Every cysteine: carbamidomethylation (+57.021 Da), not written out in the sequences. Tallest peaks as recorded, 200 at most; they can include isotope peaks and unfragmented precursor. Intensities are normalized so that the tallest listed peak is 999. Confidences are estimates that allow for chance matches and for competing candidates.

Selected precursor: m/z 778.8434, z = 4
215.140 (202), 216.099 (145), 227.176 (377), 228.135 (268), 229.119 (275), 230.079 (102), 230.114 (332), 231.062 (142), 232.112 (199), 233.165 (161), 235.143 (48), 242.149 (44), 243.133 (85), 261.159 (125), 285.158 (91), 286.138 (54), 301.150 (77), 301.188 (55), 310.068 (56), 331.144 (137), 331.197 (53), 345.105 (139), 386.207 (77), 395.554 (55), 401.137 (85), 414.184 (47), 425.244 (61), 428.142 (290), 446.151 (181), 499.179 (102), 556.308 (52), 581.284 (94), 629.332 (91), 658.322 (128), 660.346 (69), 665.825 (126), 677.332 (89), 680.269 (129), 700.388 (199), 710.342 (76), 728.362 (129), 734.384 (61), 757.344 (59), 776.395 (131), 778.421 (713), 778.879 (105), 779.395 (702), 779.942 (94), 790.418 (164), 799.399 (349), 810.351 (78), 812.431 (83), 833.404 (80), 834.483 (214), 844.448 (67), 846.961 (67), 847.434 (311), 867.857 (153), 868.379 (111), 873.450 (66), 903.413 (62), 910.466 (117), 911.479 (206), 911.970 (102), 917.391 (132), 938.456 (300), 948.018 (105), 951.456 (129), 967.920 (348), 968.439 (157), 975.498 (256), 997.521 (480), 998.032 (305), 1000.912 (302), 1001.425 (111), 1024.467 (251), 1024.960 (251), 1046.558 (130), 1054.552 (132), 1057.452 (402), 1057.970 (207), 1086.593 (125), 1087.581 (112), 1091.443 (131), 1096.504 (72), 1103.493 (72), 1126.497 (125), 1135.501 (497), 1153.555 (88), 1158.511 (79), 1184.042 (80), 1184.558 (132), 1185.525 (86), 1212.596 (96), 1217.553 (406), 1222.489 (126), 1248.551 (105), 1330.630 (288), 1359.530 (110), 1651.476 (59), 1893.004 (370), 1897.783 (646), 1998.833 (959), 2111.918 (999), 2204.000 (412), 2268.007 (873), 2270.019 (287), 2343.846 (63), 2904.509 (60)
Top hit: DDNTATGAVGVLTYDLFHMQNHM(+15.99)CTER [0.95]
Modified residues: oxidation on M23 | Elemental formula: C129H198N38O46S3 | Error: -1.3 ppm | Bonds covered: 13 of 26 | Order taken from the database: A5-A8, G10-V11, L16-F17, Q20-R27
Peak identities: int. GAV at 228.135, int. ATG at 230.114, b2+ at 231.062, int. GAVG at 285.158, int. ATGA at 301.150, b3+ at 345.105, b4-H2O+ at 428.142, b4+ at 446.151, b5-H2O+ at 499.179, y10++ at 680.269, y12++ at 810.351, y13++ at 867.857, y8+ at 1091.443, y19++ at 1184.042, y9+ at 1222.489, y10+ at 1359.530, y14+ at 1897.783, y15+ at 1998.833, y16+ at 2111.918, y18-CH4SO+ at 2204.000, y18+ at 2268.007

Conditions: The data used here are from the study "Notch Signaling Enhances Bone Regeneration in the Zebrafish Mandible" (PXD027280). Sampled organism(s): Danio rerio. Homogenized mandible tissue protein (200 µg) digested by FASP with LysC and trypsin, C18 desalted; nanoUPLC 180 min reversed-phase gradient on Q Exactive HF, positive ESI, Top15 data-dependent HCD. Experimental condition: material: regenerating mandible tissue. Protease: trypsin. Instrument: Q Exactive HF. Peaks come from MaxQuant's processed lists, in which most multiply charged fragments are given as 1+.